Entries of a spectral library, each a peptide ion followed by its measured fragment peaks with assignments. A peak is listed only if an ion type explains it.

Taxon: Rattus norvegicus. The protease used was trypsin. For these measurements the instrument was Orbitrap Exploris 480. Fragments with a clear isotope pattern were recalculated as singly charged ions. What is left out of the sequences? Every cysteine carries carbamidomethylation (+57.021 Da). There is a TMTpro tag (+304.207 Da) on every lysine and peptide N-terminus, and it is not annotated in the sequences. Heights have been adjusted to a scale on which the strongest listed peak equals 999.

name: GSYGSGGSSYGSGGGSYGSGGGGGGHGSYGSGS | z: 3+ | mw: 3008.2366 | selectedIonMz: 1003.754
No. ProductMz Relative Annotation
1 110.071 99 Imm-H
2 136.075 999 Imm-Y
3 145.061 163 y2-H2O
4 163.071 87 y2
5 221.091 44 int(YG)
6 289.115 77 y4-H2O
7 307.124 48 y4
8 449.268 73 b2
9 612.330 246 b3
10 669.352 244 b4
11 751.300 198 y8
12 756.384 248 b5
13 795.395 118 b6-H2O
14 813.405 129 b6
15 870.426 498 b7
16 957.459 424 b8
17 979.383 53 y12
18 1026.483 347 b9-H2O
19 1036.405 85 y13
20 1044.491 364 b9
21 1093.424 111 y14
22 1094.431 115 y14 isotope
23 1180.457 132 y15
24 1189.547 77 b10-H2O
25 1237.480 303 y16
26 1400.551 77 y17
Estimated confidence: 99%